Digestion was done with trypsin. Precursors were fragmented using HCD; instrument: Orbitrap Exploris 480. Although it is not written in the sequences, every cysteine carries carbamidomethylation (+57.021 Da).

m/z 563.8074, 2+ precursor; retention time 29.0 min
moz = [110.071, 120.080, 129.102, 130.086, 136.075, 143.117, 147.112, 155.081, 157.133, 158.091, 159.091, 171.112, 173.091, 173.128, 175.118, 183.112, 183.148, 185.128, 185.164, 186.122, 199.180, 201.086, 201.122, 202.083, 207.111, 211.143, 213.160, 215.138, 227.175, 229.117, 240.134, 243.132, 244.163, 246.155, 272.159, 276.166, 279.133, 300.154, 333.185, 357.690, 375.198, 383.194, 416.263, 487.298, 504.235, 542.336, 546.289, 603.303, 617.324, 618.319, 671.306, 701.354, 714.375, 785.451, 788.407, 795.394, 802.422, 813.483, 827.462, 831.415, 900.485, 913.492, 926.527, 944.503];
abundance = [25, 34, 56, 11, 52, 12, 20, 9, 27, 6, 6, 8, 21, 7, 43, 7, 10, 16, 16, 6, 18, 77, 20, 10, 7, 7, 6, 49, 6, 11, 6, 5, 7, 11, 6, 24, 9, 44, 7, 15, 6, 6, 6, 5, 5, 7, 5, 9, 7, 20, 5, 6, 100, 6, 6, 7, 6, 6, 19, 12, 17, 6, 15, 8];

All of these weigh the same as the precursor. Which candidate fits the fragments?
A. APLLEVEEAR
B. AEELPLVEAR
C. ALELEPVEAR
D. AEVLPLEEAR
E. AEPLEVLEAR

D
Match counts for b and y ions: 5 for A, 5 for B, 4 for C, 11 for D and 5 for E.

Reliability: 99%
Fragment matches: 158.091 is y1-NH3; 173.091 is a2; 175.118 is y1; 201.086 is b2; 246.155 is y2; 272.159 is a3; 300.154 is b3; 357.690 is y6^2+; 375.198 is y3; 504.235 is y4; 617.324 is y5; 714.375 is y6; 827.462 is y7; 926.527 is y8